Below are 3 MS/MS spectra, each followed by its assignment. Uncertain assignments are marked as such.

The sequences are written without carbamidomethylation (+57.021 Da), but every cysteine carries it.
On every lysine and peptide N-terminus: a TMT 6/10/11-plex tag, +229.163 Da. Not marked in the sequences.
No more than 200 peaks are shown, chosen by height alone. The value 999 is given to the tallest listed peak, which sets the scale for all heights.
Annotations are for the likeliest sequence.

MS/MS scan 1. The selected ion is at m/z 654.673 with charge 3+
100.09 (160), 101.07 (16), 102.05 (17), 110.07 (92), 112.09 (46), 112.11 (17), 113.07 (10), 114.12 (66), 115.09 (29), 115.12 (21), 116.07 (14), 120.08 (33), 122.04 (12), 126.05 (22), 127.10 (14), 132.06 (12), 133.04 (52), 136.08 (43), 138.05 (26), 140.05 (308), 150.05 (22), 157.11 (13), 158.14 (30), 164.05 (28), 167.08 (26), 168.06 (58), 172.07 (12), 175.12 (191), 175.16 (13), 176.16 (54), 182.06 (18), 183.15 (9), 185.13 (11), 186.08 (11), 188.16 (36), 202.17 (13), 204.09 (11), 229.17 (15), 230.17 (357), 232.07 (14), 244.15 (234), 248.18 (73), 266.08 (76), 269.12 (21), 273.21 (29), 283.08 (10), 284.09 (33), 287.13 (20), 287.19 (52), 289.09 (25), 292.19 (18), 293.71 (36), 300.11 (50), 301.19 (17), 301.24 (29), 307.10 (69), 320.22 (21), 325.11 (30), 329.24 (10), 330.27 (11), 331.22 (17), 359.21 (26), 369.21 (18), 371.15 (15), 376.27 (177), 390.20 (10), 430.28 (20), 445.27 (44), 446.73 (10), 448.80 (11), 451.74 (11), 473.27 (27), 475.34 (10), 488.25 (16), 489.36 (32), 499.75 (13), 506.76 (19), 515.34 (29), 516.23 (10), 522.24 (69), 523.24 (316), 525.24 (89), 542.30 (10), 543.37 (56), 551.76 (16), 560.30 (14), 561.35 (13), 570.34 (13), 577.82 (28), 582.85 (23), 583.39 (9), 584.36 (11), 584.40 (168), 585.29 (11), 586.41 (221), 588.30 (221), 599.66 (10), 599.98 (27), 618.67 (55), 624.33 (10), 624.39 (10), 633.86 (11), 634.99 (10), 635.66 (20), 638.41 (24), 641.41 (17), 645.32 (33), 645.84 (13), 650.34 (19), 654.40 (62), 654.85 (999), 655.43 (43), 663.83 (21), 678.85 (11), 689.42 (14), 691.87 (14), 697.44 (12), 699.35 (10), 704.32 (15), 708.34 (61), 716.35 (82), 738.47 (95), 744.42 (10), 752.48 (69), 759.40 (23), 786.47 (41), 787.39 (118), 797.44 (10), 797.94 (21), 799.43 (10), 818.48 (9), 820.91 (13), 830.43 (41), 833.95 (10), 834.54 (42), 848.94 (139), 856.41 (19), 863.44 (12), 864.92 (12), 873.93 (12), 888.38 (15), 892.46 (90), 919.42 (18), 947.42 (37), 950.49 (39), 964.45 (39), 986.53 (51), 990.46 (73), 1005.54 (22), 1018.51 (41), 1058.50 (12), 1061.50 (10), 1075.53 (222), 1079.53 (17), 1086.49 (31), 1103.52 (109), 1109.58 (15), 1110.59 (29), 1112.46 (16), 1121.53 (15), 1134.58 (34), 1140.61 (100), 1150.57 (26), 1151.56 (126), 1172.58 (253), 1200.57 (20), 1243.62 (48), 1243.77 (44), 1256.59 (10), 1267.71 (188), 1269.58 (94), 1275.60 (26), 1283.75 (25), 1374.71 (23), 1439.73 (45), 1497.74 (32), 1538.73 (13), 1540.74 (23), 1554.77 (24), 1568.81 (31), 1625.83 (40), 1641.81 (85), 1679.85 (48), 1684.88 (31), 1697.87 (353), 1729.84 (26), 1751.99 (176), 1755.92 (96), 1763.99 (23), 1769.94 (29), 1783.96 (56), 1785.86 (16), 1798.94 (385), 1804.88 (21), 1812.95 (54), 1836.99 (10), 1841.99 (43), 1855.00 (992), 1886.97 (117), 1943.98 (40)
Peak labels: none made
Proposed sequence: unassigned

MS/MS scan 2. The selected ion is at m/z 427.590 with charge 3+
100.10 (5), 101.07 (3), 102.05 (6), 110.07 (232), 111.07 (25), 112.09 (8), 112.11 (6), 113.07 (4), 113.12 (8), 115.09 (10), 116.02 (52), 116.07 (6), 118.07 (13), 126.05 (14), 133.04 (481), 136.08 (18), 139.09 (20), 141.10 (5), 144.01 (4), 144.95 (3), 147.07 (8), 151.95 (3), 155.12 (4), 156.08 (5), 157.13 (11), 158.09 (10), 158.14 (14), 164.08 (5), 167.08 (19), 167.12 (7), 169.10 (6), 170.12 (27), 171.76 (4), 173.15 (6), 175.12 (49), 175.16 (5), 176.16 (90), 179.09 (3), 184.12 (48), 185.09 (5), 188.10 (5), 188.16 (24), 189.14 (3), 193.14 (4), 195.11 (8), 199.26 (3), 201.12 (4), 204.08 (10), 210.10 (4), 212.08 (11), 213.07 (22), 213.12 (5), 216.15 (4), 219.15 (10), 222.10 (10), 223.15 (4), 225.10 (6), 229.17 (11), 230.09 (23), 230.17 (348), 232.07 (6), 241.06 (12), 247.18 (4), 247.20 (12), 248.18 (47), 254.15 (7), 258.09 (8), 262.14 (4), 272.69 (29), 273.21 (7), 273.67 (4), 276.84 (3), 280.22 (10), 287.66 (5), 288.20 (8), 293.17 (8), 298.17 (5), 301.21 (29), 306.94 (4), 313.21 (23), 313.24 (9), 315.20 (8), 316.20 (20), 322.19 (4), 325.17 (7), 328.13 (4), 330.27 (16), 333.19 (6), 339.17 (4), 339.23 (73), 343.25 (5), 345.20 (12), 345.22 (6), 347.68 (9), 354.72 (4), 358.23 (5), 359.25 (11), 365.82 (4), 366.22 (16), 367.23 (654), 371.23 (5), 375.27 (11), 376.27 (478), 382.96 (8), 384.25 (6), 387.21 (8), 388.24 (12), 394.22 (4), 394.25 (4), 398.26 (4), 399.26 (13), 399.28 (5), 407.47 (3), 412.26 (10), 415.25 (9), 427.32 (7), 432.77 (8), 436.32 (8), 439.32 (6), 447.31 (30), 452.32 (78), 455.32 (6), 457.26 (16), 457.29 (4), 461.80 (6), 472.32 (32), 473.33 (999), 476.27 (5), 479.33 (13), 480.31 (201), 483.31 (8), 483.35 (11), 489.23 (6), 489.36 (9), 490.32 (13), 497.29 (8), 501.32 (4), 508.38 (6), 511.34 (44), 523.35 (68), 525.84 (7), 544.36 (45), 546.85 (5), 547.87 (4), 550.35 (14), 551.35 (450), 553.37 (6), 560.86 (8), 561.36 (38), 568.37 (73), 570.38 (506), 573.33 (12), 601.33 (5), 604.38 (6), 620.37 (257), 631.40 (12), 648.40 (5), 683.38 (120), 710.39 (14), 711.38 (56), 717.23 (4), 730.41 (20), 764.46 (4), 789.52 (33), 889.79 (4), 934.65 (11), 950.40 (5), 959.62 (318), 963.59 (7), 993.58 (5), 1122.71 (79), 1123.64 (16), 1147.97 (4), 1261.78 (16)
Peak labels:
- 376.27: y1 +K
- 473.33: y2 +P
- 570.38: y3 +P
- 730.41: y4 +C
- 367.23: b1 +H
- 184.12: b1 2+
- 480.31: b2 +L
- 551.35: b3 +A
- 711.38: b4 +C
- 359.25: y1-NH3
- 455.32: y2-H2O
- 339.23: a1
- 452.32: a2
- 523.35: a3
- 683.38: a4
- 167.12: internal-PP-CO
- 195.11: internal-PP
- 204.08: internal-AC-CO
- 230.09: internal-CP-CO
- 232.07: internal-AC
- 258.09: internal-CP
- 110.07: imm(H)
- 133.04: imm(C(cam))
- 230.17: intact tag
- 111.07: imm(H) 13C
Proposed sequence: HLACPPK 0.90

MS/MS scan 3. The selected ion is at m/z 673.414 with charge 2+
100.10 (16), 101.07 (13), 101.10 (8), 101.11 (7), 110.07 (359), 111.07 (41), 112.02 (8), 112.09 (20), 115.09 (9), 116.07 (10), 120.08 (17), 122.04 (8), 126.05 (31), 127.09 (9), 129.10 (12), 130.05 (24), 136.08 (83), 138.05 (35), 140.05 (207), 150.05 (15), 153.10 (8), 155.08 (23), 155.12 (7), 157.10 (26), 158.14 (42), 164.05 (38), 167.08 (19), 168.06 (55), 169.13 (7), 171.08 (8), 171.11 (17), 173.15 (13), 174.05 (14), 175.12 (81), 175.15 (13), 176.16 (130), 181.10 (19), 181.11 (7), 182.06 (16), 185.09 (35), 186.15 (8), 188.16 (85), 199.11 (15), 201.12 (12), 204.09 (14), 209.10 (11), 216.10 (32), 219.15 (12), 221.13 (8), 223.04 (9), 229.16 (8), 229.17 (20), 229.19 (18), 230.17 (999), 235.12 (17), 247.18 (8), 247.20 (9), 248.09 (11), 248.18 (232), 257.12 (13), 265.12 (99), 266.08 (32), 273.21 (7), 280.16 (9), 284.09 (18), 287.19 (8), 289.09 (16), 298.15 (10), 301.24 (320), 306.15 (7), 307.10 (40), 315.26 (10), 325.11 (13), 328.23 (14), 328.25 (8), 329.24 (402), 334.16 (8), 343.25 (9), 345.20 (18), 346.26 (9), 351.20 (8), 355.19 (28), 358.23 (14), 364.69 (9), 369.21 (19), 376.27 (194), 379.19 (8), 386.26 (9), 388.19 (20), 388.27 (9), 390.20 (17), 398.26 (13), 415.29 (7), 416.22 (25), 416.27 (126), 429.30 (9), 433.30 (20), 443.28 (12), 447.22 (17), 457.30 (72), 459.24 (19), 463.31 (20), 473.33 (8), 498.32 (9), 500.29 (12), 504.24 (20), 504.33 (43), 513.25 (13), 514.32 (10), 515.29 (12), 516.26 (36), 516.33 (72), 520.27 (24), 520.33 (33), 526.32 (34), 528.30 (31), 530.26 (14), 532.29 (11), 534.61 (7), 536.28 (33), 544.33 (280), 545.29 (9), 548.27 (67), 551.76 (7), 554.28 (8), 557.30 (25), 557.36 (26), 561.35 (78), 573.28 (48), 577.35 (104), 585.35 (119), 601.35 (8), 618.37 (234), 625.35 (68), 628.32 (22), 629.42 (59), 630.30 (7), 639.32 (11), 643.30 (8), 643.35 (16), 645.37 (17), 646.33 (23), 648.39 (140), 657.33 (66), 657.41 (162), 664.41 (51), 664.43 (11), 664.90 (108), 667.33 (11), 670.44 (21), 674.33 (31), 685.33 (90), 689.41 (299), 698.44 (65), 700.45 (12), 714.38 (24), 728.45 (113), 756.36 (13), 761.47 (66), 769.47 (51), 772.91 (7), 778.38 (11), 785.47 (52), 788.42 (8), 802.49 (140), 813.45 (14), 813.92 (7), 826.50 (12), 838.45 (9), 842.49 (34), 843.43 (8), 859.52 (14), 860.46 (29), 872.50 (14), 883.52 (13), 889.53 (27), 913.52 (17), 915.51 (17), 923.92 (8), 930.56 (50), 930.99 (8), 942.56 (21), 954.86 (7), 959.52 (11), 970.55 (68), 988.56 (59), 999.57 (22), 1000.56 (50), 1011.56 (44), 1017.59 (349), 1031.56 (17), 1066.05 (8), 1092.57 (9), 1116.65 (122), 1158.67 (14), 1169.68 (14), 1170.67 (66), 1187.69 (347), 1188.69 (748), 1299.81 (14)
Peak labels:
- 376.27: y1 +K
- 504.33: y2 +Q
- 561.35: y3 +G
- 618.37: y4 +G
- 689.41: y5 +A
- 802.49: y6 +I
- 930.56: y7 +Q
- 1017.59: y8 +S
- 329.24: b1 +V
- 416.27: b2 +S
- 544.33: b3 +Q
- 657.41: b4 +I
- 728.45: b5 +A
- 785.47: b6 +G
- 842.49: b7 +G
- 970.55: b8 +Q
- 601.35: y4-NH3
- 913.52: y7-NH3
- 999.57: y8-H2O
- 1000.56: y8-NH3
- 500.29: y8-H2O 2+
- 398.26: b2-H2O
- 526.32: b3-H2O
- 301.24: a1
- 388.27: a2
- 516.33: a3
- 629.42: a4
- 700.45: a5
- 942.56: a8
- 664.41: p-H2O 2+
- 664.90: p-NH3 2+
- 101.07: imm(Q)
- 230.17: intact tag
Proposed sequence: VSQIAGGQK 0.98

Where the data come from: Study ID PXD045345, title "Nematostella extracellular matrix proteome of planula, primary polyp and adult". The sample was obtained from Nematostella vectensis. Protein cleavage by trypsin. The data come from Q Exactive.